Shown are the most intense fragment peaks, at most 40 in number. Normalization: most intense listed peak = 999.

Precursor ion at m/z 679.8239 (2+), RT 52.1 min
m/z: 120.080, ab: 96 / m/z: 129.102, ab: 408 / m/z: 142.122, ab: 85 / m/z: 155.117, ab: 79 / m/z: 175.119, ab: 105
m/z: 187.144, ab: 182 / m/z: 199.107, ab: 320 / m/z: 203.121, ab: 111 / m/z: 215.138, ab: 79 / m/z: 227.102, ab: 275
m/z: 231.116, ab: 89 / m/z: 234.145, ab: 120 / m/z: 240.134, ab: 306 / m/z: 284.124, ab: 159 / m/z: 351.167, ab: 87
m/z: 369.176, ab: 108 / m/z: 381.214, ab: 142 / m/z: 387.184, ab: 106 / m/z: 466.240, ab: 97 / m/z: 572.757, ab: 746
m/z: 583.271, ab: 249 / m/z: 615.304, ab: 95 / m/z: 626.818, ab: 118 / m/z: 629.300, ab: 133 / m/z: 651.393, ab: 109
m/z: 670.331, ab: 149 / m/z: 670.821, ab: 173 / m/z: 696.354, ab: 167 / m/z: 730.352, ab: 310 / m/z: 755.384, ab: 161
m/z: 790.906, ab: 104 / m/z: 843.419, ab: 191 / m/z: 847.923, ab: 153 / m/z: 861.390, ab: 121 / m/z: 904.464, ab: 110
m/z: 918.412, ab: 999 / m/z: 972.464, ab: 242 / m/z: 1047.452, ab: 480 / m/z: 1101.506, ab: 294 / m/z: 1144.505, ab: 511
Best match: EKEEFISDFSK
Conf.: firm
Modifications: none; Formula: C61H91N13O22; Mass error: -5.1 ppm; Share of listed intensity explained: 31%; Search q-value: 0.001; Order not shown by the fragments: S7-D8, S10-K11
What each peak is:
  234.145 y2
  381.214 y3
  583.271 y5
  696.354 y6
  843.419 y7
  972.464 y8
  1101.506 y9
  615.304 y10++
  387.184 b3
  129.102 y1-H2O
  240.134 b2-H2O
  369.176 b3-H2O
  670.821 parent-H2O++
  120.080 imm. F

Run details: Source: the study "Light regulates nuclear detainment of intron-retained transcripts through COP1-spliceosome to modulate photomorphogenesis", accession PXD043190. Sample species: Arabidopsis thaliana. The sample: genotype: DCS3 overexpression (HA tag); treatment: immunoprecipitation bait DCS3 (HA tag). The sample was digested using trypsin. Precursors were fragmented using HCD; instrument: Orbitrap Fusion.